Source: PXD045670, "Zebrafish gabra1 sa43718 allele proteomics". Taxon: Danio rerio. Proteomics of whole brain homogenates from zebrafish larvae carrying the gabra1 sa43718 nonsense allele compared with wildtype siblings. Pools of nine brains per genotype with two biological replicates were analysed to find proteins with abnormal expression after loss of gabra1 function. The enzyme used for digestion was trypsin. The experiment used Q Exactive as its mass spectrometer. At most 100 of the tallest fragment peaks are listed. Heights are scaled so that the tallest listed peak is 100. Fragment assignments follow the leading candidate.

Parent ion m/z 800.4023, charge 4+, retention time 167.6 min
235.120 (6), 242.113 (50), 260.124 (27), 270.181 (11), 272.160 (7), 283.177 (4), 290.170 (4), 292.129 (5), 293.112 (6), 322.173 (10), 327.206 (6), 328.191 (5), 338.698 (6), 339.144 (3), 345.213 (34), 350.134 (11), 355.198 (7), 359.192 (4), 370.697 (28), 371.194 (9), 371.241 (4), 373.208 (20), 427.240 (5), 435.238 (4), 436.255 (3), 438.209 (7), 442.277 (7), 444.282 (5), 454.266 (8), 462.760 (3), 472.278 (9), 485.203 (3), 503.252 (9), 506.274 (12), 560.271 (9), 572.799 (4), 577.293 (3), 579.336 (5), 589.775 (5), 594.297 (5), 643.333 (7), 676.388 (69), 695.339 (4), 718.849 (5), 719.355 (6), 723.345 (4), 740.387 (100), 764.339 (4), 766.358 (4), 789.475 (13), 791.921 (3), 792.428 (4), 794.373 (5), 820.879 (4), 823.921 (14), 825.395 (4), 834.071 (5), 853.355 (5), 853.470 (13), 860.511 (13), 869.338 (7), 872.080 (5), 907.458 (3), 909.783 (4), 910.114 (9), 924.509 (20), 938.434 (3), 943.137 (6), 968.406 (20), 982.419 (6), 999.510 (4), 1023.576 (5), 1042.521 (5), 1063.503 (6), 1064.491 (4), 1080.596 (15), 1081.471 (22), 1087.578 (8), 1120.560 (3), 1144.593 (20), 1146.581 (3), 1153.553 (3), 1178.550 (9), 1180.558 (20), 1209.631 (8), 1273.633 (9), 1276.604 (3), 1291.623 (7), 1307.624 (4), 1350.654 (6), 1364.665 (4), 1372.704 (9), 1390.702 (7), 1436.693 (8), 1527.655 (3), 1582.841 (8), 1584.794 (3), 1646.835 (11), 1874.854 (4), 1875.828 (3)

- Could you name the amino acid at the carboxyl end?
  Residue: arginine (R).

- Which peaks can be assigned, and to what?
  435.238 = y3, 506.274 = y4, 643.333 = y5, 322.173 = y5++, 740.387 = y6, 370.697 = y6++, 853.470 = y7, 427.240 = y7++, 924.509 = y8, 462.760 = y8++, 1087.578 = y9, 1144.593 = y10, 572.799 = y10++, 1273.633 = y11, 1436.693 = y12, 718.849 = y12++, 1646.835 = y14, 823.921 = y14++, 1042.521 = y18++, 1120.560 = y20++, 1307.624 = y24++, 872.080 = y24+++, 909.783 = y25+++, 999.510 = y28+++, 260.124 = b3, 373.208 = b4, 472.278 = b5, 371.241 = y3-CH4SO, 442.277 = y4-CH4SO, 579.336 = y5-CH4SO, 290.170 = y5-CH4SO++, 676.388 = y6-CH4SO, 338.698 = y6-CH4SO++, 789.475 = y7-CH4SO, 860.511 = y8-CH4SO, 1023.576 = y9-CH4SO, 1080.596 = y10-CH4SO, 1209.631 = y11-CH4SO, 1372.704 = y12-CH4SO, 1582.841 = y14-CH4SO, 791.921 = y14-CH4SO++, 242.113 = b3-H2O, 355.198 = b4-H2O, 454.266 = b5-H2O, 345.213 = a4, 444.282 = a5, 235.120 = int(PH), 270.181 = int(GIV), 272.160 = int(TGI), 292.129 = int(GYA), 293.112 = int(YE), 350.134 = int(YEG), 438.209 = int(VSHN), 503.252 = int(PIYE), 560.271 = int(PIYEG), 719.355 = y12++ iso1, 792.428 = y14-CH4SO++ iso1, 910.114 = y25+++ iso1

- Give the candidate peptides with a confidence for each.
  TTGIVLDSGDGVSHNVPIYEGYALPHAIM[Oxidation]R
Confidence in the match: very strong, 99%

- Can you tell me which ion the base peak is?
  m/z 740.387, ion y6, the last 6 residues (PHAIMR), charge 1+.